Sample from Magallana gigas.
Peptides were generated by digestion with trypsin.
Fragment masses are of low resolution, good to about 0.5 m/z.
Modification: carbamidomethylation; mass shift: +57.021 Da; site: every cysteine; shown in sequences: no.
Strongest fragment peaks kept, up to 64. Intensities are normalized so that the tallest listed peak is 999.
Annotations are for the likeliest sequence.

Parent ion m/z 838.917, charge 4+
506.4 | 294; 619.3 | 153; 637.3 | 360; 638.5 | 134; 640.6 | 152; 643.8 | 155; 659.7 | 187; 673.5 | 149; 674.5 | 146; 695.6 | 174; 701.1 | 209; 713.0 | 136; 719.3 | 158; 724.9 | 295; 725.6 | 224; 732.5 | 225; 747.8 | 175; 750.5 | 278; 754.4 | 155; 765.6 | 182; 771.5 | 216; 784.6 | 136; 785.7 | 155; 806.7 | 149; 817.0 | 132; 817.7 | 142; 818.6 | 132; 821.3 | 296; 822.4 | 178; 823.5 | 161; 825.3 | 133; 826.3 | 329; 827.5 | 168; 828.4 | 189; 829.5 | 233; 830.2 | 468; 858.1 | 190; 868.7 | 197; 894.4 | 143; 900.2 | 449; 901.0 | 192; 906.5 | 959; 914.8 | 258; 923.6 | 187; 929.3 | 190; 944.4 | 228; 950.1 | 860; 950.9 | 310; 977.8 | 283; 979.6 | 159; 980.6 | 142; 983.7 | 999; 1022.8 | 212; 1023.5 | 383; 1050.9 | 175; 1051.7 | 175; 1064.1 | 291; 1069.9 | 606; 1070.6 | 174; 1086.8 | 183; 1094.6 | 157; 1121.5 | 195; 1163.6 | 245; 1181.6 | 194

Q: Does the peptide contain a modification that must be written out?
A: None to report.

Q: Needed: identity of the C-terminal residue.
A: K = lysine.

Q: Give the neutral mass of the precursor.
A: A neutral mass of 3351.639 Da follows from (m/z − 1.00728) × 4.

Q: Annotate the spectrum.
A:
| m/z | ion |
|---|---|
| 506.4 | y4+ |
| 637.3 | y5+ |
| 750.5 | y6+ |
| 1023.5 | y8+ |
| 1094.6 | y9+ |
| 1181.6 | y10+ |
| 765.6 | b7+ |
| 923.6 | b9+ |
| 640.6 | b13++ |
| 784.6 | b16++ |
| 858.1 | b17++ |
| 914.8 | b18++ |
| 1022.8 | b20++ |
| 1086.8 | b22++ |
| 950.1 | b28+++ |
| 983.7 | b29+++ |
| 1069.9 | b31+++ |
| 619.3 | y5-H2O+ |
| 1163.6 | y10-H2O+ |
| 906.5 | b27+++ or b9-NH3+ |
| 638.5 | y5+ 13C |

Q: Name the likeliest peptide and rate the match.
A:
1. AAFIKPHGTITAANSSFLTDGASACLLMTEEK [firm, 99%]

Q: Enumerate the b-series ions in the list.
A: b7, b9, b13, b16, b17, b18, b20, b22, b28, b29 and b31.

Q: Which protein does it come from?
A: acetyl-CoA C-acyltransferase (A0A8W8KQB7), residues 287 to 318 (shared; other genes: 2).

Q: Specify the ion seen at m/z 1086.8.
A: m/z 1086.8 is labelled b22++, which refers to the first 22 residues (AAFIKPHGTITAANSSFLTDGA), charge 2+.